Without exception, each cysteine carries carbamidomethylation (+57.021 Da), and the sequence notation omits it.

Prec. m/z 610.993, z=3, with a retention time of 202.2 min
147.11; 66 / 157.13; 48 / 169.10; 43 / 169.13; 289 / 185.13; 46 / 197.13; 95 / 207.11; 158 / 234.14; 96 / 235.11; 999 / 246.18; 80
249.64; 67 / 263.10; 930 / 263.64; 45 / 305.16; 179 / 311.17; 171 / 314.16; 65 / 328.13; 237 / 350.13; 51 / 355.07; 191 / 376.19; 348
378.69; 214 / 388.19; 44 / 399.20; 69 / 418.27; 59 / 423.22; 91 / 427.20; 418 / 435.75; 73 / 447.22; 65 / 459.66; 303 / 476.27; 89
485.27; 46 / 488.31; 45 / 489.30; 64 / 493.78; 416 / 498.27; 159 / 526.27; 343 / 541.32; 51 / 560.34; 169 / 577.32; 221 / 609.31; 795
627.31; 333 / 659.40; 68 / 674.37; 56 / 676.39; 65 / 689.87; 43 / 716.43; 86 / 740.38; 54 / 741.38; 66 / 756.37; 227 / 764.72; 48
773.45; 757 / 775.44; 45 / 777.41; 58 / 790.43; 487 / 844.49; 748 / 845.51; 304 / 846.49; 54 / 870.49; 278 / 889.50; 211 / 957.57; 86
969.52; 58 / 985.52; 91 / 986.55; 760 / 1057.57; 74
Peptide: (+42.01)-PGMVVTFAPVNVTTEVK (prob. 99%)
Elemental formula: C83H135N19O25S
Marked peaks:
y1: 147.11
a2: 169.10
y2: 246.18
int PVN: 311.17
b3: 328.13
a4: 399.20
b4: 427.20
y4: 476.27
y9-NH3²⁺: 485.27
y9²⁺: 493.78
a5: 498.27
b5: 526.27
y5: 577.32
b6-H2O: 609.31
b6: 627.31
y6: 676.39
b7-H2O: 756.37
y7: 790.43
y8: 889.50
y9-NH3: 969.52
y9: 986.55

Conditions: The sample originates from Homo sapiens. Sample details: strain: U2OS; material: whole cell lysate; method: SILAC (light vs heavy arginine), Q Exactive Top10 DDA. Digestion was done with trypsin. Fragmented by HCD.